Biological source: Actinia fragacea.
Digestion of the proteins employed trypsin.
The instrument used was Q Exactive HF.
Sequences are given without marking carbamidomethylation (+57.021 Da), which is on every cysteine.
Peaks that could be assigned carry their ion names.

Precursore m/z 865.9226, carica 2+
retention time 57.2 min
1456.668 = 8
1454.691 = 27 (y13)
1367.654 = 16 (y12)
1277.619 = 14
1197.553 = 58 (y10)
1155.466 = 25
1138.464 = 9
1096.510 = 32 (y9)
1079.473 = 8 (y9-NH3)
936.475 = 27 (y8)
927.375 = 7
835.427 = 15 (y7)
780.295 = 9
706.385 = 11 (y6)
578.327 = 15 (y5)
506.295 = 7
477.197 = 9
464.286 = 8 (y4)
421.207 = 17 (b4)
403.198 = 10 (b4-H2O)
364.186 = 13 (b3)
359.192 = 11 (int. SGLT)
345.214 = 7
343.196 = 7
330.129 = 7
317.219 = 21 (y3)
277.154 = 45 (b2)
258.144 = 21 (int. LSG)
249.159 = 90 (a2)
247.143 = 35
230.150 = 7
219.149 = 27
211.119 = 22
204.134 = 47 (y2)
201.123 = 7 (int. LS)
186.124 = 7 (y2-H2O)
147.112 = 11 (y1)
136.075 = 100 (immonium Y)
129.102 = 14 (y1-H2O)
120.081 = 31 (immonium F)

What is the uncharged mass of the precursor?
Multiplying (m/z − 1.00728) by 2 gives a neutral mass of 1729.831 Da.

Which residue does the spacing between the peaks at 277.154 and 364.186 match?
The peaks are 87.032 apart, matching serine (S) with residue mass 87.032.

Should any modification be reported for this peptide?
No modifications to list.

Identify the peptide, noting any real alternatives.
YLSGLTCTEQNFIGK (confidence 99%)

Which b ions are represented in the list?
b2, b3 and b4.

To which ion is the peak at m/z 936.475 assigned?
Ion y8 is the peak at m/z 936.475: the last 8 residues (TEQNFIGK), charge 1+.

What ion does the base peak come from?
At m/z 136.075: immonium Y, corresponding to the immonium ion of tyrosine.

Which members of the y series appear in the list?
y1, y2, y3, y4, y5, y6, y7, y8, y9, y10, y12 and y13.